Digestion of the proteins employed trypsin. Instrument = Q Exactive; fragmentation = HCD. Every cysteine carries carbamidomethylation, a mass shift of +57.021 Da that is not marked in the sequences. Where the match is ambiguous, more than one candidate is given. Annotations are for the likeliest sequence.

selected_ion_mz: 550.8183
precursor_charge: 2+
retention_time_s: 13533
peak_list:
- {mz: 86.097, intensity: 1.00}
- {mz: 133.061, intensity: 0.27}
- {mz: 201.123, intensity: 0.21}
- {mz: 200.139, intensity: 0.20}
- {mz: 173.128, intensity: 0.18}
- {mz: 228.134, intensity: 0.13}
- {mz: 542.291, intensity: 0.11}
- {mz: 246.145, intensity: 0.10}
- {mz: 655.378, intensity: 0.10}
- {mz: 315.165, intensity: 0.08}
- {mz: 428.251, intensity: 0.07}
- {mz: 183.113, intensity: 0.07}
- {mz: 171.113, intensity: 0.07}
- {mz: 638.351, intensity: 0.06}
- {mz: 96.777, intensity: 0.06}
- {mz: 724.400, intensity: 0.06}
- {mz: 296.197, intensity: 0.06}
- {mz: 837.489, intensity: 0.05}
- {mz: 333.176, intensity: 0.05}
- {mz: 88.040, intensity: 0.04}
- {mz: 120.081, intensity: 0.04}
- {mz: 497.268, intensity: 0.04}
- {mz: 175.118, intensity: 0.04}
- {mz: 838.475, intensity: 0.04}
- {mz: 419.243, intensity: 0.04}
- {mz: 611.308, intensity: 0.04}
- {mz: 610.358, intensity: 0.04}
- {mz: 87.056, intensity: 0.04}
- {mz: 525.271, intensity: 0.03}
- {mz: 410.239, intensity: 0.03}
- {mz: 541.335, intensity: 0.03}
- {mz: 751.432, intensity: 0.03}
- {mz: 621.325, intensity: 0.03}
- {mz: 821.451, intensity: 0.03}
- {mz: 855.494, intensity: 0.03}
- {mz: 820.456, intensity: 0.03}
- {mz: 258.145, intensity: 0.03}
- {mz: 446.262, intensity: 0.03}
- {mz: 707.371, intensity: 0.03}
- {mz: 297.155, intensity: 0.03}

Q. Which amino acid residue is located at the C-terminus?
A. It is glycine (G).

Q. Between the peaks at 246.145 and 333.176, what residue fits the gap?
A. Subtraction gives 87.031, which matches the residue mass of serine (S) (87.032).

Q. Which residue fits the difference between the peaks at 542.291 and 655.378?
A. The gap is 113.087, which matches leucine or isoleucine (L/I), residue mass 113.084.

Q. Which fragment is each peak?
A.
86.097 L/I immonium
133.061 y2
201.123 int LS
200.139 a2
173.128 int LS-CO
228.134 b2
542.291 b5
246.145 y3
655.378 b6
315.165 b3
428.251 y5-H2O
183.113 int LS-H2O
171.113 int LG
638.351 b6-NH3
837.489 b8-H2O
333.176 y4
87.056 a1
525.271 b5-NH3
541.335 y6-H2O
751.432 b7-NH3
855.494 b8
258.145 int SLG
446.262 y5
297.155 b3-H2O

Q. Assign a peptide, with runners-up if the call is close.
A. NLSNLLLSLGG
Reliability: 98%